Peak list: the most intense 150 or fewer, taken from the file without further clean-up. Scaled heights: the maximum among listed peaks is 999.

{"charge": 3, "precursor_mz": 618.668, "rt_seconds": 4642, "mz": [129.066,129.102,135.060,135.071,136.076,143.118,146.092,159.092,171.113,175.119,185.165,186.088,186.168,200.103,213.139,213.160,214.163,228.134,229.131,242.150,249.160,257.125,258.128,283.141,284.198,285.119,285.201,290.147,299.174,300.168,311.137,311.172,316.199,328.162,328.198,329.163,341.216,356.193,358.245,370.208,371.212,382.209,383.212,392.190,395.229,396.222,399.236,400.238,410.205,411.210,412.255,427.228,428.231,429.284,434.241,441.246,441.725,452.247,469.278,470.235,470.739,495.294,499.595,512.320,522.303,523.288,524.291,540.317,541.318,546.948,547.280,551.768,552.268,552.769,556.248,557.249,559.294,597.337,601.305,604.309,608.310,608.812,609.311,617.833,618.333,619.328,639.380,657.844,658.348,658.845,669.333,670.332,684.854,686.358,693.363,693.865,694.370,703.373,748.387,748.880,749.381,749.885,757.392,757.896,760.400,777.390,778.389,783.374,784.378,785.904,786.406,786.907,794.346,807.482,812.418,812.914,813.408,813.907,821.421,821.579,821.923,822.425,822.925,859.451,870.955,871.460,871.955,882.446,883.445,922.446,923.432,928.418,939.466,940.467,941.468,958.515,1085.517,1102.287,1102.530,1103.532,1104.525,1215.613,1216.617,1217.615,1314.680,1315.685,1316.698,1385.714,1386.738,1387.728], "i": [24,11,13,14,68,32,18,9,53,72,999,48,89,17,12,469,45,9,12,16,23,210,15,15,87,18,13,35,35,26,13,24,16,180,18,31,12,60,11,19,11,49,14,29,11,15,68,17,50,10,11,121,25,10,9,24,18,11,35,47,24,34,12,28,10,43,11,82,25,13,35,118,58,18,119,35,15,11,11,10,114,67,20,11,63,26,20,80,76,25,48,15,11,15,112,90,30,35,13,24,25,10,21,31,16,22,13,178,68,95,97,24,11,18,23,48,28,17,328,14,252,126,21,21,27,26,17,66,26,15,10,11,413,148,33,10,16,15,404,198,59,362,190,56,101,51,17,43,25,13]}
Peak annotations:
y1 +R: 175.119
y2 +D: 290.147
y4 +EH: 556.248
y5 +I: 669.333
y6 +N: 783.374
y6^2: 392.190
y7 +V: 882.446
y7^2: 441.725
y8 +G: 939.466
y8^2: 470.235
y9 +Y: 1102.530
y9^2: 551.768
y10 +L: 1215.613
y10^2: 608.310
y11 +V: 1314.680
y11^2: 657.844
y12 +A: 1385.714
y12^2: 693.363
y13^2 +Q: 757.392
y14^2 +G: 785.904
y15^2 +A: 821.421
y16^2 +V: 870.955
b2 +LV: 213.160
b3 +A: 284.198
b4 +G: 341.216
b5 +Q: 469.278
b6 +A: 540.317
b7 +V: 639.380
y8-NH3: 922.446
y12-NH3^2: 684.854
y13-H2O^2: 748.387
y13-NH3^2: 748.880
y14-NH3^2: 777.390
y15-H2O^2: 812.418
y15-NH3^2: 812.914
b5-NH3: 452.247
b6-H2O: 522.303
b6-NH3: 523.288
a2: 185.165
a6: 512.320
internal-AG: 129.066
internal-VA-CO: 143.118
internal-VA: 171.113
internal-GQ: 186.088
internal-QA: 200.103
internal-NI: 228.134
internal-AGQ: 257.125
internal-QAV: 299.174
internal-AGQA: 328.162
internal-VAGQ: 356.193
internal-QAVL: 412.255
immonium Y: 136.076
a2 iso1: 186.168
b2 iso1: 214.163
internal-AGQ iso1: 258.128
b3 iso1: 285.201
internal-AGQA iso1: 329.163
y8^2 iso1: 470.739
b6-NH3 iso1: 524.291
b6 iso1: 541.318
y9^2 iso1: 552.268
y9^2 iso2: 552.769
y4 iso1: 557.249
y10^2 iso1: 608.812
y10^2 iso2: 609.311
y11^2 iso1: 658.348
y11^2 iso2: 658.845
y5 iso1: 670.332
y12^2 iso1: 693.865
y12^2 iso2: 694.370
y13-NH3^2 iso1: 749.381
y13-NH3^2 iso2: 749.885
y13^2 iso1: 757.896
y6 iso1: 784.378
y14^2 iso1: 786.406
y14^2 iso2: 786.907
y15^2 iso1: 821.923
y15^2 iso2: 822.425
y15^2 iso3: 822.925
y16^2 iso1: 871.460
y16^2 iso2: 871.955
y7 iso1: 883.445
y8 iso1: 940.467
y8 iso2: 941.468
y9 iso1: 1103.532
y10 iso1: 1216.617
y10 iso2: 1217.615
y11 iso1: 1315.685
y11 iso2: 1316.698
Best match: LVAGQAVLYGVNIEHDR (confidence 0.99)
Modified residues: none; Calculated mass: 1852.9795 Da; Intensity explained: 85%; Backbone bonds with an ion: 15 of 16; From protein: Ucr-2.2 (WBGene00098223, A0A2A6C7M5); Residues: 476-492; Observed mass: 1852.982 Da; Residues whose order the peaks leave open: E14-H15

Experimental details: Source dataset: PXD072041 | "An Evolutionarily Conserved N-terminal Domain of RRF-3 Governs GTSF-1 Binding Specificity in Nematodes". Species in the dataset: Caenorhabditis briggsae and Pristionchus pacificus. Gravid adult lysate immunoprecipitation; short SDS-PAGE run, in-gel trypsin digestion, StageTip desalting; nano-LC C18 94 min gradient on Q Exactive Plus, top 10 data-dependent acquisition, label-free quantification with MaxQuant. Enzyme: trypsin. Which instrument and fragmentation? Q Exactive Plus and HCD.